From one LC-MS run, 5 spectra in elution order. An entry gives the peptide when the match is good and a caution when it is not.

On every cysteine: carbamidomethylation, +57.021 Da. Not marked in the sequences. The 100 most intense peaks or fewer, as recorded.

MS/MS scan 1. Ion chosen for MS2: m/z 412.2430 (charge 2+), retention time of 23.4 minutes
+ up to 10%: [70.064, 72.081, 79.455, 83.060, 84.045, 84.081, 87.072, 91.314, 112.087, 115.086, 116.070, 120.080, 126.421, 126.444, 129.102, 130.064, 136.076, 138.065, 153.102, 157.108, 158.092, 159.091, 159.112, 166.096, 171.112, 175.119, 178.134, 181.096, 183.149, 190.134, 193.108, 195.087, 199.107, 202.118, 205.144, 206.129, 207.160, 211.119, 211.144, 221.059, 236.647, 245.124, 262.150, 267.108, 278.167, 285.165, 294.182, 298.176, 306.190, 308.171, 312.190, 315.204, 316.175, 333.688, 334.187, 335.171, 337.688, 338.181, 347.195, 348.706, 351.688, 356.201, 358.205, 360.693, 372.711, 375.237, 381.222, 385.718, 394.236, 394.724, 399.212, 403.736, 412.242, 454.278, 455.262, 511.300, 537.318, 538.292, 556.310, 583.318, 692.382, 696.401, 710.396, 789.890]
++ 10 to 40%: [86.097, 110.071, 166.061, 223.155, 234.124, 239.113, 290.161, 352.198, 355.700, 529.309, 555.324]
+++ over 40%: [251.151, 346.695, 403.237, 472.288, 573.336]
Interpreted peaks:
m/z 70.064: Imm-P
m/z 86.097: Imm-L/I
m/z 110.071: Imm-H
m/z 112.087: Imm-R-NH3
m/z 157.108: y1-H2O
m/z 158.092: y1-NH3
m/z 171.112: int(TP-CO)
m/z 175.119: y1
m/z 181.096: int(TP-H2O)
m/z 183.149: int(PI-CO)
m/z 199.107: int(TP)
m/z 211.119: int(HT-CO)
m/z 211.144: int(PI)
m/z 223.155: a2
m/z 236.647: y4²⁺
m/z 239.113: int(HT)
m/z 245.124: y2-NH3
m/z 251.151: b2
m/z 262.150: y2
m/z 278.167: y5-H2O²⁺
m/z 294.182: int(TPI-H2O)
m/z 298.176: int(PIS)
m/z 312.190: int(TPI)
m/z 334.187: b3-H2O
m/z 346.695: y6-H2O²⁺
m/z 347.195: y6-H2O²⁺ 13C
m/z 352.198: b3
m/z 355.700: y6²⁺
m/z 356.201: y6²⁺ 13C
m/z 358.205: y3-NH3
m/z 375.237: y3
m/z 403.237: prec-H2O²⁺
m/z 403.736: prec-H2O²⁺ 13C
m/z 412.242: prec²⁺
m/z 454.278: y4-H2O
m/z 455.262: y4-NH3
m/z 472.288: y4
m/z 555.324: y5-H2O
m/z 556.310: y5-NH3
m/z 573.336: y5
m/z 692.382: y6-H2O
m/z 710.396: y6
Suggested sequence: LHTPISR (0.99)
Precursor mass error: +0.3 ppm
Observed mass: 822.471 Da
Peptide ends: one end was not made by the enzyme
Stretches of unproven order: none

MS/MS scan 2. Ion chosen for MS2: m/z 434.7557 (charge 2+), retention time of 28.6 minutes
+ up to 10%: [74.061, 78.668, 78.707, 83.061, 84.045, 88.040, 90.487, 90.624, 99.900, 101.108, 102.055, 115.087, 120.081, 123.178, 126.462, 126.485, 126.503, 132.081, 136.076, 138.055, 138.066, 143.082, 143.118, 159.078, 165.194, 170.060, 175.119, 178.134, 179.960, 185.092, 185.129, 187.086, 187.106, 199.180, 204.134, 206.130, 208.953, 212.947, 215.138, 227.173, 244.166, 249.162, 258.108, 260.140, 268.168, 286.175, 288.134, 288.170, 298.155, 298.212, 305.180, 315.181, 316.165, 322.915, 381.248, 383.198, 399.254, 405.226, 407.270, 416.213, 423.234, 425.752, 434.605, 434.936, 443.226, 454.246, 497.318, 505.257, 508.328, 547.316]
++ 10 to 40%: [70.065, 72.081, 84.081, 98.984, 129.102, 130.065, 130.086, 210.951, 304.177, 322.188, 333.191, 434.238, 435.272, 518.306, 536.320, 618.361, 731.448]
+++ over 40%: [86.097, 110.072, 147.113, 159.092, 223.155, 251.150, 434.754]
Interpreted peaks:
m/z 74.061: Imm-T
m/z 84.081: Imm-K-NH3
m/z 86.097: Imm-L/I
m/z 101.108: Imm-K
m/z 110.072: Imm-H
m/z 129.102: y1-H2O
m/z 130.086: y1-NH3
m/z 147.113: y1
m/z 159.092: Imm-W
m/z 185.129: int(LA)
m/z 215.138: int(LT)
m/z 223.155: a2
m/z 251.150: b2
m/z 260.140: int(TW-CO)
m/z 286.175: int(ALT)
m/z 288.134: int(TW)
m/z 298.212: int(LAL)
m/z 304.177: b3-H2O
m/z 305.180: b3-H2O 13C
m/z 315.181: y2-H2O
m/z 316.165: y2-NH3
m/z 322.188: b3
m/z 333.191: y2
m/z 425.752: prec-H2O²⁺
m/z 434.754: prec²⁺
m/z 508.328: a5
m/z 518.306: b5-H2O
m/z 536.320: b5
m/z 618.361: y5
m/z 731.448: y6
Suggested sequence: HLALTWK (0.75) or HLAITWK (0.15)
Observed mass: 867.497 Da

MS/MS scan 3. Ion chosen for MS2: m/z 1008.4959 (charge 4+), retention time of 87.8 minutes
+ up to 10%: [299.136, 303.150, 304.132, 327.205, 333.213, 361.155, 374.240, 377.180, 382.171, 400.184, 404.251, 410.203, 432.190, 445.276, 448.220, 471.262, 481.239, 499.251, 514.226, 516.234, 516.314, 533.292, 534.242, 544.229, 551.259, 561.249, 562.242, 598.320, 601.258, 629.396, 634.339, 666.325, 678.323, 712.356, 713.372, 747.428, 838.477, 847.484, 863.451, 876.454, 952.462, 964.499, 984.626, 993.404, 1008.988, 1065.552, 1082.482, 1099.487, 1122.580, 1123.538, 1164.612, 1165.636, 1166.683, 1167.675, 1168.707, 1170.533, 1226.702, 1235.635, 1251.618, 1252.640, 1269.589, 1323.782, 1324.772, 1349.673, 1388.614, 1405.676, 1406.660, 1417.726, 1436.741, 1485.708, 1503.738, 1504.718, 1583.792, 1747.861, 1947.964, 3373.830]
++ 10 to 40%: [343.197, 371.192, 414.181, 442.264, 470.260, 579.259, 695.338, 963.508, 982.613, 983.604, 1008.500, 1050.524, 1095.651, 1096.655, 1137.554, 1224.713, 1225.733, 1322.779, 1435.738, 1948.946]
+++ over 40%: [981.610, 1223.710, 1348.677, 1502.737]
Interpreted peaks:
m/z 299.136: int(SNP)
m/z 304.132: b3
m/z 333.213: y3
m/z 361.155: int(MTQ)
m/z 377.180: int(TQF)
m/z 400.184: int(SPSQ)
m/z 404.251: y4
m/z 410.203: int(PSPQ)
m/z 414.181: b4-H2O
m/z 432.190: b4
m/z 514.226: int(PSQSN)
m/z 533.292: y5
m/z 561.249: b5-H2O
m/z 562.242: b5-NH3
m/z 579.259: b5
m/z 634.339: y6
m/z 666.325: y13-NH3²⁺
m/z 747.428: y7
m/z 876.454: y8
m/z 963.508: y9
m/z 1050.524: y10
m/z 1137.554: y11
m/z 1251.618: y12
m/z 1348.677: y13
m/z 1349.673: y13 13C
m/z 1405.676: y14
m/z 1485.708: y15-NH3
m/z 1502.737: y15
m/z 1503.738: y15 13C
Suggested sequence: AMTQFPSPQFDLSLHLLSPSQSNPGPNSSSELTEAVSK as its M+2 isotope (0.85)
Observed mass: 4029.954 Da (M+2 peak)
Stretches of unproven order: A1-T3, P6-N23, V36-K38

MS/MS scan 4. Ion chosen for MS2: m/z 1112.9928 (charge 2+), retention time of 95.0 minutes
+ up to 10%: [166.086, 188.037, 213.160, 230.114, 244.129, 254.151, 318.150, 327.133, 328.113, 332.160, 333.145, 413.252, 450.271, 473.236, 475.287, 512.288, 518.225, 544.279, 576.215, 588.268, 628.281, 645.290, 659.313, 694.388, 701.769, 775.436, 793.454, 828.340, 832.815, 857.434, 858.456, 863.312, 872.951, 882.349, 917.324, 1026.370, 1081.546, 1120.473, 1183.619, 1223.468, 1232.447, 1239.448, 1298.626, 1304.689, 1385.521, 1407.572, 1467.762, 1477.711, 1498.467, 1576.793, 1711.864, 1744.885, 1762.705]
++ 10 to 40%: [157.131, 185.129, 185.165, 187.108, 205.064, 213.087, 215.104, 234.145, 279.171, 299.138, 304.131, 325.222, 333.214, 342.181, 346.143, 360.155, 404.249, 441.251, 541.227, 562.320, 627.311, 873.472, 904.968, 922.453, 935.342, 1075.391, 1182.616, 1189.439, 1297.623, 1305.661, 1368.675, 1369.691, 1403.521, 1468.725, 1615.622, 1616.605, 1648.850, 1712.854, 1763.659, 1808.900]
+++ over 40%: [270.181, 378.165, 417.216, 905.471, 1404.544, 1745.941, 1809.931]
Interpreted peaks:
m/z 166.086: y1
m/z 187.108: a2
m/z 215.104: b2
m/z 279.171: y2
m/z 360.155: b3-H2O
m/z 378.165: b3
m/z 541.227: b4
m/z 828.340: b7
m/z 1385.521: b12-H2O
m/z 1403.521: b12
m/z 1615.622: b14
m/z 1762.705: b15
Suggested sequence: DVYYSAEGCDKDPDFIAIF (0.90)
Precursor mass error: +1.8 ppm
Observed mass: 2223.971 Da
Peptide ends: one end was not made by the enzyme
Stretches of unproven order: D1-V2, S5-E7, G8-D12, P13-D14, I16-A17

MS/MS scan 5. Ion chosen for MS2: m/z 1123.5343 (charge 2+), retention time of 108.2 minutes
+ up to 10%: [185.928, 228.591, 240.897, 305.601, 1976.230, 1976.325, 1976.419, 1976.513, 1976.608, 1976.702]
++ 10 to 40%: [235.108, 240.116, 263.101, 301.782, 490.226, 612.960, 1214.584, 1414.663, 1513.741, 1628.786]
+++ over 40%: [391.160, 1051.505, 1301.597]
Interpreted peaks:
m/z 235.108: a2
m/z 263.101: b2
m/z 391.160: b3
m/z 490.226: b4
m/z 1051.505: y8
m/z 1214.584: y9
m/z 1301.597: y10
m/z 1414.663: y11
m/z 1513.741: y12
m/z 1628.786: y13
Suggested sequence: DFQVQDVISYPIEFAW[+31.9898]EK (0.80)
Observed mass: 2245.054 Da

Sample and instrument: The sample was obtained from Sordaria macrospora. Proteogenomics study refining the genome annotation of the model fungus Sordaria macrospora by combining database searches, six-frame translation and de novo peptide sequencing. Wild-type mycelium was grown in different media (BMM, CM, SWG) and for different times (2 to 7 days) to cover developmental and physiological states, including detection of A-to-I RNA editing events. Conditions of this sample: strain: R19027 (wild type); genotype: wild type; genome: PRJNA391581; material: mycelium; time: 7 days; medium: BMM liquid medium; method: trypsin digestion, pH 8. Proteolytic enzyme: trypsin.